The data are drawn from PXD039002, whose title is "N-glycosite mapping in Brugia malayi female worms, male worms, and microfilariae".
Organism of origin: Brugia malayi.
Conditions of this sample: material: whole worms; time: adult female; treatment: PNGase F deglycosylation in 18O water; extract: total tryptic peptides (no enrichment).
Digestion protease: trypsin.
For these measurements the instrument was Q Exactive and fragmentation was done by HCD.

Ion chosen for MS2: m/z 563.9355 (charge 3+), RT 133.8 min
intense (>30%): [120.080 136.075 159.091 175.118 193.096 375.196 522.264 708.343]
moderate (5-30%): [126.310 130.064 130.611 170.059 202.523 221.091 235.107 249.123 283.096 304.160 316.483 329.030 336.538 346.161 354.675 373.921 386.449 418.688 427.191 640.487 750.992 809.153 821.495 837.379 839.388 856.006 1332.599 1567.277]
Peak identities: 120.080 [imm(F)] | 136.075 [imm(Y)] | 159.091 [imm(W)] | 175.118 [y1] | 193.096 [a2] | 221.091 [b2] | 249.123 [int. FT] | 304.160 [y2] | 346.161 [y5-NH3^2+] | 354.675 [y5^2+] | 375.196 [y3] | 522.264 [y4] | 708.343 [y5] | 837.379 [y6]
Suggested sequence: GYDFTGVLEWFAER (very strong)
Chemical formula: C80H108N18O23
Monoisotopic mass: 1688.7835 Da
Precursor error: +0.7 ppm
Explained intensity: 77%
Taxon: Brugia malayi